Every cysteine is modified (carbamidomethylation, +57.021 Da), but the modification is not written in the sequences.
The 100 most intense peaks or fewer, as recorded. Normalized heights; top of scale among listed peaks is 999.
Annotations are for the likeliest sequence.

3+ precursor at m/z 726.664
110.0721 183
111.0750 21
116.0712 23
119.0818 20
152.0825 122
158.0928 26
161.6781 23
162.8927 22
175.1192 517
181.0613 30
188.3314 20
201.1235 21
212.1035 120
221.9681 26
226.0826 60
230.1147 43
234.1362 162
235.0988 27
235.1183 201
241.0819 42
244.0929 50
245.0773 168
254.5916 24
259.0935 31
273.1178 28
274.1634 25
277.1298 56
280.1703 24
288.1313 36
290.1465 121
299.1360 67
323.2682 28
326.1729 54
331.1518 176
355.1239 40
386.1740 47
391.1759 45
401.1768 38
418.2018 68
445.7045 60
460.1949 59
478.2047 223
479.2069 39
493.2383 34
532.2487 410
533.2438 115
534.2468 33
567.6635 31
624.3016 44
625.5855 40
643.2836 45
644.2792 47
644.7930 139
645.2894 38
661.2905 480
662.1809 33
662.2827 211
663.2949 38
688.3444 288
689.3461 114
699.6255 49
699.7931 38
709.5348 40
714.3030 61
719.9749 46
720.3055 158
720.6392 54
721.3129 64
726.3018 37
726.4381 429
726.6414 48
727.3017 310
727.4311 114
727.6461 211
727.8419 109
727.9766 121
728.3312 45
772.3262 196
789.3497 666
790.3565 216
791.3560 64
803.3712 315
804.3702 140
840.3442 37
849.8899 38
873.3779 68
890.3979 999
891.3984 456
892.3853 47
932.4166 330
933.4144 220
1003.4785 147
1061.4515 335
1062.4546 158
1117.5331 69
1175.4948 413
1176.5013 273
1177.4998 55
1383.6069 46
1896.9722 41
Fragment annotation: 175.1192 = y1; 290.1465 = y2; 418.2018 = y3; 532.2487 = y4; 661.2905 = y5; 331.1518 = y5++; 789.3497 = y6; 890.3979 = y7; 445.7045 = y7++; 1003.4785 = y8; 1117.5331 = y9; 277.1298 = b2; 391.1759 = b3; 478.2047 = b4; 288.1313 = b5++; 688.3444 = b6; 803.3712 = b7; 932.4166 = b8; 1061.4515 = b9; 1175.4948 = b10; 644.7930 = b11++; 158.0928 = y1-NH3; 273.1178 = y2-NH3; 401.1768 = y3-NH3; 643.2836 = y5-H2O; 772.3262 = y6-NH3; 386.1740 = y6-H2O++; 873.3779 = y7-NH3; 493.2383 = y8-H2O++; 460.1949 = b4-H2O; 152.0825 = a1; 212.1035 = int PN; 226.0826 = int EN-H2O; 230.1147 = int TQ; 241.0819 = int EE-H2O; 244.0929 = int EN; 245.0773 = int DE; 259.0935 = int EE; 299.1360 = int PNS; 326.1729 = int PLD; 624.3016 = int PNSPLD; 110.0721 = H immonium; 111.0750 = H immonium isotope; 479.2069 = b4 isotope; 645.2894 = b11++ isotope; 689.3461 = b6 isotope; 790.3565 = y6 isotope; 791.3560 = y6 2nd isotope; 804.3702 = b7 isotope; 891.3984 = y7 isotope; 933.4144 = b8 isotope; 1062.4546 = b9 isotope; 1176.5013 = b10 isotope; 1177.4998 = b10 2nd isotope
Proposed sequence: [Acetyl]-HPNSPLDEENLTQENQDR
Chance of being right: 99%
Modifications: acetylation on the N-terminus
Calculated mass: 2176.9621 Da
Explained intensity: 73%
Cleavages seen: 16 of 17
From protein: Alpha-1-antichymotrypsin (SERPINA3, P01011)
Protein positions: 24-41
Organism: Homo sapiens
Measured neutral mass: 2176.970 Da

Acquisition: The sample was taken from Homo sapiens. Dissociation method: HCD.